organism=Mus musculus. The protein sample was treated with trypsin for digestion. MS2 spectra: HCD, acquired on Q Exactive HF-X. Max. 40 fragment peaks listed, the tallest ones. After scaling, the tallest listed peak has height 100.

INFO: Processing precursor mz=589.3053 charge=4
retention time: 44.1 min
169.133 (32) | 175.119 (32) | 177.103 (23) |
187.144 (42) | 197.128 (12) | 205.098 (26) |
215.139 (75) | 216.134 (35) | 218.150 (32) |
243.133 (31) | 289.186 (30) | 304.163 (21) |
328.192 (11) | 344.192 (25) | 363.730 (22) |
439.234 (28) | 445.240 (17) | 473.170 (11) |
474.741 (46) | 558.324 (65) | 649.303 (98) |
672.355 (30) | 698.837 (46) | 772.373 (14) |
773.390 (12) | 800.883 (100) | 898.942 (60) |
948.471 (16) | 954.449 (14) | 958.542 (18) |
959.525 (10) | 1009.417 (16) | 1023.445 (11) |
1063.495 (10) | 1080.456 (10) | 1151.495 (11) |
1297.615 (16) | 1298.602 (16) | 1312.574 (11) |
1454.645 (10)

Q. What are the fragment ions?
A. 218.150 is y2 +AK; 289.186 is y3 +A; 948.471 is y9; 474.741 is y9++; 1063.495 is y10 +D; 649.303 is y12++ +SF; 698.837 is y13++ +V; 772.373 is y14++ +F; 800.883 is y15++ +G; 898.942 is y17++ +PV; 215.139 is b2 +LT; 558.324 is b5 +SKQ; 328.192 is b6++ +P; 958.542 is b9 +VGF; 197.128 is b2-H2O; 187.144 is a2; 177.103 is GF-CO internal; 205.098 is GF internal; 216.134 is SK internal; 304.163 is VGF internal; 344.192 is SKQ internal; 445.240 is TSKQ internal

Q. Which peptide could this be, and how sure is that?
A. LTSKQPVGFVSFDSRSEAEAAK
Confidence: near certain
Runners-up: none in contention

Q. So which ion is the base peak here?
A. The signal at m/z 800.883 is annotated y15++: the last 15 residues (GFVSFDSRSEAEAAK), charge 2+.

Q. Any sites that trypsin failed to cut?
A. 2, C-terminal to K4 and R15.

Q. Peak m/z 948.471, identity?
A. The peak at m/z 948.471 belongs to y9, i.e. the last 9 residues (SRSEAEAAK), charge 1+.